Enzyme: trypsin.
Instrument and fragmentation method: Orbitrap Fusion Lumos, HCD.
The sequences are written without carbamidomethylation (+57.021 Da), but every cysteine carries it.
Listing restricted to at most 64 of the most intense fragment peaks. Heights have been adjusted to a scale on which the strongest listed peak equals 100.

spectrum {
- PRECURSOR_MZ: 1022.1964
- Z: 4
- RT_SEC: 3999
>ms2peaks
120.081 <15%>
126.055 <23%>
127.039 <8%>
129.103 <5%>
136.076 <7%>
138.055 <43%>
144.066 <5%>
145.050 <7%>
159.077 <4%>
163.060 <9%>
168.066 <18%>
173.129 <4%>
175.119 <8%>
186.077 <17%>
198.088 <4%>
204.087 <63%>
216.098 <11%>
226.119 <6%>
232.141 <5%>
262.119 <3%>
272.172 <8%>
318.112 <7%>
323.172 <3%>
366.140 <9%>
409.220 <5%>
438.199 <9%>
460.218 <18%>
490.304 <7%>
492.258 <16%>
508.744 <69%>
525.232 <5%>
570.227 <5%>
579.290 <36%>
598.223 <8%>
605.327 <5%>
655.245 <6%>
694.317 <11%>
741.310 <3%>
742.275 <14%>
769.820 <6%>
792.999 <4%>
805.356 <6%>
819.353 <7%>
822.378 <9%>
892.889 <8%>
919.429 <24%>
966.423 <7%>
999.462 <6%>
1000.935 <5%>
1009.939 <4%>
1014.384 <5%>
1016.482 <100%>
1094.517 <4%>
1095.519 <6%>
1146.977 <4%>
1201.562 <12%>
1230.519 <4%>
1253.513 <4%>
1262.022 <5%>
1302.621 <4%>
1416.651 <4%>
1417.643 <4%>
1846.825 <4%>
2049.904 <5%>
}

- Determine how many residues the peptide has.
  It has 38 residues.

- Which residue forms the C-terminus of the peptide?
  Arginine, i.e. R.

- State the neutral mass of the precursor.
  4084.756 Da, where the mass equals 4 times (m/z − 1.00728).

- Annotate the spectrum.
  175.12 = y1, 232.14 = y2, 492.26 = y4, 579.29 = y5, 694.32 = y6, 822.38 = y7, 919.43 = y8, 460.22 = y8++, 1016.48 = y9, 508.74 = y9++, 1201.56 = y11, 1302.62 = y12, 1416.65 = y13, 598.22 = b6, 655.25 = b7, 742.28 = b8, 741.31 = b15++, 769.82 = b16++, 819.35 = b17++, 892.89 = b18++, 966.42 = b19++, 1009.94 = b20++, 1146.98 = b22++, 1262.02 = b24++, 805.36 = y7-NH3, 999.46 = y9-NH3, 1000.94 = b20-H2O++, 1253.51 = b24-NH3++, 570.23 = a6, 159.08 = int(TG), 198.09 = int(NT-H2O), 216.10 = int(NT), 226.12 = int(QP), 262.12 = int(FN), 323.17 = int(QPP), 438.20 = int(PPQD), 525.23 = int(PPQDS), 120.08 = F immonium, 136.08 = Y immonium, 1417.64 = y13 isotope

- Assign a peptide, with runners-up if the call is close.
  DNSGSHGSPTSGM(ox)LHGVFFSCNTEFNTGQPPQDSPYGR
Assignment confidence: 0.98

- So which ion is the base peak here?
  That peak, m/z 1016.482, is y9: the last 9 residues (PPQDSPYGR), charge 1+.

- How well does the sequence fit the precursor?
  We calculate m/z 1022.1908, so the error is +5.5 ppm.

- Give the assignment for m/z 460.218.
  The peak at m/z 460.218 is assigned to y8++, which represents the last 8 residues (PQDSPYGR), charge 2+.